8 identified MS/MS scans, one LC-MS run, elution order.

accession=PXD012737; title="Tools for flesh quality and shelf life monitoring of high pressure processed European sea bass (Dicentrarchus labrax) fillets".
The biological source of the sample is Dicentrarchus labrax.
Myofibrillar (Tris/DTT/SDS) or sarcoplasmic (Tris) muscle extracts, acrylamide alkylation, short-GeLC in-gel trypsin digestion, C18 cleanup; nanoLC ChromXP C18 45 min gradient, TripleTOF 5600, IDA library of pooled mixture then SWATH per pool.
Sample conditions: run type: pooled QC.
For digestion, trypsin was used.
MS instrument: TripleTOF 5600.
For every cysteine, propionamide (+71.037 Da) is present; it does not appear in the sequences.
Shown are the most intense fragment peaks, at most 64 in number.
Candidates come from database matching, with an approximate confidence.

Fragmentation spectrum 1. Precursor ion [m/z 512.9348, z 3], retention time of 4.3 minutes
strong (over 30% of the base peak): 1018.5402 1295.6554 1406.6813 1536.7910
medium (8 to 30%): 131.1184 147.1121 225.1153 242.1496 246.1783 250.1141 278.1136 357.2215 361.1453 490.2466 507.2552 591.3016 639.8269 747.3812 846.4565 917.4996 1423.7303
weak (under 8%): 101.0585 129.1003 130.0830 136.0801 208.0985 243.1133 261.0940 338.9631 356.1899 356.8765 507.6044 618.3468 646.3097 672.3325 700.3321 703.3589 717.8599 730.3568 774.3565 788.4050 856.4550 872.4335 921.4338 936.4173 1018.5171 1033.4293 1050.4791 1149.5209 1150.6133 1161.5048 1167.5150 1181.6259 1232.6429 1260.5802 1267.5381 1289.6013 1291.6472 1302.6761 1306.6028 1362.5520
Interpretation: LQNYTAVEKDEVK (prob. 99%)
Error: -0.4 ppm
Measured neutral mass: 1535.783 Da
Order taken from the database: D10-E11
Fragment ions: y1-H2O = 129.1003, y1 = 147.1121, b2 = 242.1496, y2 = 246.1783, internal-NY = 278.1136, b3 = 356.1899, y4 = 490.2466, p-NH3³⁺ = 507.2552, y10²⁺ = 591.3016, y5 = 618.3468, y11-NH3²⁺ = 639.8269, b11²⁺ = 646.3097, y12-H2O²⁺ = 703.3589, y6-NH3 = 730.3568, y6 = 747.3812, y7 = 846.4565, y8 = 917.4996, y9 = 1018.5402, y10 = 1181.6259, y11 = 1295.6554, y12-NH3 = 1406.6813, y12 = 1423.7303, p = 1536.7910

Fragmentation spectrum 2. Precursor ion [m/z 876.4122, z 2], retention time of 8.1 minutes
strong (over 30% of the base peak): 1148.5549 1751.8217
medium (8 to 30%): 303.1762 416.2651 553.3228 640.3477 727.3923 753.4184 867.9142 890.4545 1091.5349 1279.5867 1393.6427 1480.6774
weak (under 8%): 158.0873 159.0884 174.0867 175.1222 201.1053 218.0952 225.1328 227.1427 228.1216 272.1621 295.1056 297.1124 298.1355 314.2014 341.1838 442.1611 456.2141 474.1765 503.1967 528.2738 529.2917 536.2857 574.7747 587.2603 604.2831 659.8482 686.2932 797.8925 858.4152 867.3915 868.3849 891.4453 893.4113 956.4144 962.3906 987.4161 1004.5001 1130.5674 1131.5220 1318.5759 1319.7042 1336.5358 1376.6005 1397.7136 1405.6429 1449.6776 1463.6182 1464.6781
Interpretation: SALSNMGSNYSSHLQR (prob. 99%)
Error: +2.4 ppm
Measured neutral mass: 1750.810 Da
Order taken from the database: S1-L3
Fragment ions: y1 = 175.1222, b3 = 272.1621, y2 = 303.1762, b4-H2O = 341.1838, y3 = 416.2651, b5-NH3 = 456.2141, y4 = 553.3228, y10²⁺ = 574.7747, b6-NH3 = 587.2603, b6 = 604.2831, y5 = 640.3477, y6 = 727.3923, p-NH3²⁺ = 867.9142, y7 = 890.4545, y8 = 1004.5001, y9 = 1091.5349, y10-NH3 = 1131.5220, y10 = 1148.5549, y11 = 1279.5867, b13-H2O = 1318.5759, y12-NH3 = 1376.6005, y12 = 1393.6427, b14 = 1449.6776, y13-NH3 = 1463.6182, y13 = 1480.6774, p = 1751.8217

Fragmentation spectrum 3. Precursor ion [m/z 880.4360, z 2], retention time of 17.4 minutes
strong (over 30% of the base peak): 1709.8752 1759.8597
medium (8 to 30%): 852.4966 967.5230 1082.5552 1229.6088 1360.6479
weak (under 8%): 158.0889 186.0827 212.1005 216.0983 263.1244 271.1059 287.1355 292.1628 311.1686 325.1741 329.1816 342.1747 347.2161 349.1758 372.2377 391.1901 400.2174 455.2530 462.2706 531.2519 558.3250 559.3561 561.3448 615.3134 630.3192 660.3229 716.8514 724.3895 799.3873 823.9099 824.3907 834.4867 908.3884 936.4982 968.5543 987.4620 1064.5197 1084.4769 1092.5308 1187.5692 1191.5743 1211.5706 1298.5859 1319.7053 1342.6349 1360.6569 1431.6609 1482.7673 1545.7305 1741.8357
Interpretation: ITNAMFDDKYVLSSR (prob. 99%)
Error: -2.1 ppm
Measured neutral mass: 1758.857 Da
Order taken from the database: L12-R15
Fragment ions: internal-TNA = 287.1355, b3-H2O = 311.1686, b3 = 329.1816, b4 = 400.2174, y4 = 462.2706, b5 = 531.2519, y5 = 561.3448, y10²⁺ = 615.3134, b6-H2O = 660.3229, y6 = 724.3895, y14²⁺ = 823.9099, y7-H2O = 834.4867, y7 = 852.4966, b8 = 908.3884, y8 = 967.5230, y9-H2O = 1064.5197, y9 = 1082.5552, y10 = 1229.6088, b11 = 1298.5859, y11-H2O = 1342.6349, y11 = 1360.6569, y13 = 1545.7305, p = 1759.8597

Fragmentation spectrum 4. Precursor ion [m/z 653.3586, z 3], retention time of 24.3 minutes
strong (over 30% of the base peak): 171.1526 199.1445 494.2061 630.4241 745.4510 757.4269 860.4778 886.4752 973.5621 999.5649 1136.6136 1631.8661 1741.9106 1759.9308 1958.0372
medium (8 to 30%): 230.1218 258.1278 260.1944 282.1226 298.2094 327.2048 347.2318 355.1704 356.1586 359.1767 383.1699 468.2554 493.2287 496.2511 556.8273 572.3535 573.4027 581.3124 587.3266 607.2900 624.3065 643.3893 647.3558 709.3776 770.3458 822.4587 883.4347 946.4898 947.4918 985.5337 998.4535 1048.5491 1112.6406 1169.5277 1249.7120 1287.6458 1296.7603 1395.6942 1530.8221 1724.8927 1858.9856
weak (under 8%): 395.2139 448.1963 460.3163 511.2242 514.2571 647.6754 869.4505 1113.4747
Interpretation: VVQTGSHIYIDDGLISLK (prob. 99%)
Error: +1.0 ppm
Measured neutral mass: 1957.054 Da
Order taken from the database: G5-H7, L17-K18
Fragment ions: a2 = 171.1526, b2 = 199.1445, y2 = 260.1944, internal-GSH = 282.1226, b3 = 327.2048, y3 = 347.2318, internal-TGSH = 383.1699, y4 = 460.3163, b5-NH3 = 468.2554, y5 = 573.4027, y6 = 630.4241, p-H2O³⁺ = 647.3558, b7 = 709.3776, y7 = 745.4510, b8 = 822.4587, y8 = 860.4778, y9 = 973.5621, y10 = 1136.6136, y11 = 1249.7120, y14 = 1530.8221, y15 = 1631.8661, y16-H2O = 1741.9106, y16 = 1759.9308, y17 = 1858.9856

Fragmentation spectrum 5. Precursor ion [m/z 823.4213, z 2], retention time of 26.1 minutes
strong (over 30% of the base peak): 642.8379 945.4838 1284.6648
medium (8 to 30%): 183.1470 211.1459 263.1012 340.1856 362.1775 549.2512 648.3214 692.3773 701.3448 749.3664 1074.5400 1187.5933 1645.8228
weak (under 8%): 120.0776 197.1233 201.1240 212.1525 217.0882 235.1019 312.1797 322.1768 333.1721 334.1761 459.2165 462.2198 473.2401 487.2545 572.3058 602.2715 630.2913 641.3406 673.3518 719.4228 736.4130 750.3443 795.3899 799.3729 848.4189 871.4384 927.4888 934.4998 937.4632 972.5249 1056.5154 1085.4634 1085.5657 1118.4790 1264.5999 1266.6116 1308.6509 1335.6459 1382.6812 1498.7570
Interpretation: FDVPLEPVTVSEGEK (prob. 99%)
Error: +2.1 ppm
Measured neutral mass: 1644.828 Da
Order taken from the database: P7-V8, G13-K15
Fragment ions: internal-VT = 201.1240, b2 = 263.1012, internal-PLE-H2O = 322.1768, y3 = 333.1721, a3 = 334.1761, internal-PLE = 340.1856, b3 = 362.1775, b4 = 459.2165, y4 = 462.2198, y9²⁺ = 473.2401, y5 = 549.2512, b5 = 572.3058, y12²⁺ = 642.8379, y6 = 648.3214, a6 = 673.3518, y13²⁺ = 692.3773, b6 = 701.3448, y7 = 749.3664, y9-H2O = 927.4888, y9 = 945.4838, y10-H2O = 1056.5154, y10 = 1074.5400, y11 = 1187.5933, y12 = 1284.6648, y14 = 1498.7570, p = 1645.8228

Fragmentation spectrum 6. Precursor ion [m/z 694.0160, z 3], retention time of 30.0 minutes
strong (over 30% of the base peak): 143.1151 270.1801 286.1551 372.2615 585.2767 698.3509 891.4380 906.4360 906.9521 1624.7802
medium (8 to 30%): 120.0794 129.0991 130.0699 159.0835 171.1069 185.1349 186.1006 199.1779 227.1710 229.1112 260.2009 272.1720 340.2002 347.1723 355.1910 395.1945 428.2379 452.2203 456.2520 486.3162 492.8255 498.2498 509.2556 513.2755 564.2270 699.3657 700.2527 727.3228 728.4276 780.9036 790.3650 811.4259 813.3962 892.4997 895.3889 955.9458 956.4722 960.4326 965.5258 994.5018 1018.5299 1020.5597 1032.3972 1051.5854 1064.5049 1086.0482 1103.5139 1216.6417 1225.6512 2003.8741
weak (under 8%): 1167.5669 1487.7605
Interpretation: GIVWGEGTLM(ox)EYLENPKK (prob. 90%)
Error: -4.1 ppm
Measured neutral mass: 2079.026 Da
Order taken from the database: G1-V3, E6-L9, M10-Y12, L13-N15, P16-K18
Fragment ions: a2 = 143.1151, b3 = 270.1801, y3 = 372.2615, b5 = 513.2755, y6 = 728.4276, y9 = 1167.5669, y14 = 1624.7802

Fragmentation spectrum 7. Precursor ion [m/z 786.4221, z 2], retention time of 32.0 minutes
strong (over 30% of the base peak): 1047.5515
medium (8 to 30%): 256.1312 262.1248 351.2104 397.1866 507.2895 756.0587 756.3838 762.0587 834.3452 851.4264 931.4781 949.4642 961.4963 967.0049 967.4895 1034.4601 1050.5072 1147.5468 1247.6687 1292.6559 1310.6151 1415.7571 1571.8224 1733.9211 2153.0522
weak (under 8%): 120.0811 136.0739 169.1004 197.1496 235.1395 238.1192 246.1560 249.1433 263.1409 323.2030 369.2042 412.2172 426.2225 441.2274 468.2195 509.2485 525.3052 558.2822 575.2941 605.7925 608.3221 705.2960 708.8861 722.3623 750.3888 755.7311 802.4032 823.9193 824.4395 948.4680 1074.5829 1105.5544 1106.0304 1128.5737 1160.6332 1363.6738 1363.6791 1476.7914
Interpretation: GVPASLPVEFTIDAR (prob. 90%)
Error: -3.7 ppm
Measured neutral mass: 1570.830 Da
Order taken from the database: G1-V2, P3-A4, P7-V8, E9-D13, A14-R15
Fragment ions: imm(F) = 120.0811, internal-PAS-H2O = 238.1192, y2 = 246.1560, internal-PAS = 256.1312, b5 = 412.2172, y7²⁺ = 426.2225, b6-H2O = 507.2895, b6 = 525.3052, y7 = 851.4264, y9 = 1047.5515, y10 = 1160.6332, y11 = 1247.6687, y13 = 1415.7571

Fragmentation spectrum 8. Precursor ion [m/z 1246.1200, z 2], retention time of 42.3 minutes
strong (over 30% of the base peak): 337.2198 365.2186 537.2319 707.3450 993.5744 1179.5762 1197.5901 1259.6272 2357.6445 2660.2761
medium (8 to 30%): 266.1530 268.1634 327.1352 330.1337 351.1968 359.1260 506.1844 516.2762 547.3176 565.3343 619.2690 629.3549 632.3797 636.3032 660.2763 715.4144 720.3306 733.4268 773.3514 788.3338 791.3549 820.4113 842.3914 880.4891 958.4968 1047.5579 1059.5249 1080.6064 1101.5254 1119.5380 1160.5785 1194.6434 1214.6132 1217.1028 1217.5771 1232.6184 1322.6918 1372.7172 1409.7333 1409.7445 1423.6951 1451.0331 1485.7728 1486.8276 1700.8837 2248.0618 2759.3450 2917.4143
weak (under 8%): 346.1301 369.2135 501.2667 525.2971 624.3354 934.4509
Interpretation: DDQFLTASQLLPDNLIAVCSEK (prob. 99%)
Error: -2.3 ppm
Measured neutral mass: 2490.225 Da
Order taken from the database: D1-Q3, S8-Q9, P12-D13, N14-L15, C19-K22
Fragment ions: b3 = 359.1260, b4 = 506.1844, y4 = 537.2319, b5 = 619.2690, internal-PDNLIA = 624.3354, y5 = 636.3032, y6 = 707.3450, b6 = 720.3306, b7-H2O = 773.3514, b7 = 791.3549, y7 = 820.4113, y9 = 1047.5579, b10-H2O = 1101.5254, b10 = 1119.5380, b11-H2O = 1214.6132, b11 = 1232.6184, y11 = 1259.6272, y12 = 1372.7172, y13 = 1485.7728, y15 = 1700.8837